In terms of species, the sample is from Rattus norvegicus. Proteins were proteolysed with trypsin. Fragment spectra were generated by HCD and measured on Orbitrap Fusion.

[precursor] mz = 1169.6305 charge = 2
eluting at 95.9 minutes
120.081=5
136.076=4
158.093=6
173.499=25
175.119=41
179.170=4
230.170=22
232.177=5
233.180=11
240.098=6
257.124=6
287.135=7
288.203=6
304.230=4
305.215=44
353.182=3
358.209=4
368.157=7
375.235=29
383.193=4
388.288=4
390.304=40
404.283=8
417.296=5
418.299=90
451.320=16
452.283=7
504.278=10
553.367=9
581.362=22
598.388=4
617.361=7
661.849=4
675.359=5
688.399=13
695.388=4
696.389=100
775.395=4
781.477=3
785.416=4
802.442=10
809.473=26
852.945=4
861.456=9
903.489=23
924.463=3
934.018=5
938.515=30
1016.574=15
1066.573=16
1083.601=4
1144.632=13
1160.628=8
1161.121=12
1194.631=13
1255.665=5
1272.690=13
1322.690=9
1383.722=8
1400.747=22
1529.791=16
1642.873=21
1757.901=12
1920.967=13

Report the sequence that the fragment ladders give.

Precursor at m/z 1169.6305 and 2+, hence neutral mass 2337.246 Da.

y ladder as read from the C-terminus, with water plus a proton (19.018) as the base:
y1 175.119: +156.101 = R
y2 288.203: +113.084 = L/I
y3 375.235: +87.032 = S
y4 504.278: +129.043 = E
y5 617.361: +113.083 = L/I
y6 688.399: +71.038 = A
y7 802.442: +114.043 = N
y8 903.489: +101.047 = T
y9 1016.574: +113.085 = L/I
y10 1144.632: +128.058 = Q
y11 1272.690: +128.058 = Q
y12 1400.747: +128.057 = Q
y13 1529.791: +129.044 = E
y14 1642.873: +113.082 = L/I
y15 1757.901: +115.028 = D
y16 1920.967: +163.066 = Y
Final y -> MH+: 417.29 = L/I with the terminal +304.21

Start at 1.007 (a proton) and follow the b series from the N-terminus:
b1 418.299: +417.292 = L/I with the terminal +304.21
b2 581.362: +163.063 = Y
b3 696.389: +115.027 = D
b4 809.473: +113.084 = L/I
b5 938.515: +129.042 = E
b6 1066.573: +128.058 = Q
b7 1194.631: +128.058 = Q
b8 1322.690: +128.059 = Q

The sequence assigned to this spectrum is [TMTpro]-LYDIEQQQITNALESIR, and its computed mass is 2337.250 Da. These steps cannot tell L from I.

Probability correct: 0.99
Assigned peaks: Imm-Y (136.08), y(1)-17 (158.09), y(1) (175.12), int(QQ) (257.12), int(TNA) (287.14), y(2) (288.20), cleaved tag (305.22), y(3)-17 (358.21), y(3) (375.24), a(1) (390.30), b(1) (418.30), y(4) (504.28), a(2) (553.37), b(2) (581.36), y(5) (617.36), y(6) (688.40), b(3) (696.39), a(4) (781.48), y(7)-17 (785.42), y(7) (802.44), b(4) (809.47), y(8) (903.49), b(5) (938.52), y(9) (1016.57), b(6) (1066.57), y(10) (1144.63), precursor-18^2+ (1160.63), precursor-17^2+ (1161.12), b(7) (1194.63), y(11)-17 (1255.67), y(11) (1272.69), b(8) (1322.69), y(12)-17 (1383.72), y(12) (1400.75), y(13) (1529.79), y(14) (1642.87), y(15) (1757.90), y(16) (1920.97)